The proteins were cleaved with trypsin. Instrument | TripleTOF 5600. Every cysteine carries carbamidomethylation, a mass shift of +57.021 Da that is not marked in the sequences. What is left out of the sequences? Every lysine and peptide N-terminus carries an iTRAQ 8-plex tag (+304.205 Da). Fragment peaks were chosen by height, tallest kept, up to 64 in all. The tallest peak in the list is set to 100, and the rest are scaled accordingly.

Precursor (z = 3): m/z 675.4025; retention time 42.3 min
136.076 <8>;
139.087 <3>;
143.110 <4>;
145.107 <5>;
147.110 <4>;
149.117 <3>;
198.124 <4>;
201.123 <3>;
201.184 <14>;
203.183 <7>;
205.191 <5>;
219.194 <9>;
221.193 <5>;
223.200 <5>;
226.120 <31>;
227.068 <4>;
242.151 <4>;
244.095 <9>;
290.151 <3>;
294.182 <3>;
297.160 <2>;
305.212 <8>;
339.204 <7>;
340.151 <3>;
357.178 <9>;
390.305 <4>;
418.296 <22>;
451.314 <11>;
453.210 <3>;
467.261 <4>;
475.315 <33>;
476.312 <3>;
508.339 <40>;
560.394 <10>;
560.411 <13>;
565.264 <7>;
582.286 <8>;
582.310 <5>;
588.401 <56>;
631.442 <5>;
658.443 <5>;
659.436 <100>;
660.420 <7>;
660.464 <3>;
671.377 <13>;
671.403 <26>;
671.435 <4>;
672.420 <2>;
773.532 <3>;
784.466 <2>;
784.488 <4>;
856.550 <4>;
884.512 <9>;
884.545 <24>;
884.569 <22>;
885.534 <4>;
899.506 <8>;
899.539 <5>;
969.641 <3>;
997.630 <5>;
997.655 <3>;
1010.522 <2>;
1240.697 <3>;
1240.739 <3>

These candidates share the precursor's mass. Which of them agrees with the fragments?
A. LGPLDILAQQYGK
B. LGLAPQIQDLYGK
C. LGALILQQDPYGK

The answer is LGLAPQIQDLYGK, option B.

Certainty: 99%
Fragment ions:
659.436,b4
588.401,b3
508.339,y2
475.315,b2
226.120,int. PQ
671.403,y3
884.545,b6
418.296,b1
560.411,a3
451.314,y1
357.178,int. IQD
305.212,cleaved tag
136.076,Y immonium
899.506,y5
582.286,int. PQIQD
339.204,int. PQI
997.630,b7
631.442,a4
467.261,int. PQIQ
784.488,y4
198.124,int. PQ-CO
856.550,a6
242.151,int. QI
390.305,a1
969.641,a7
1240.739,b9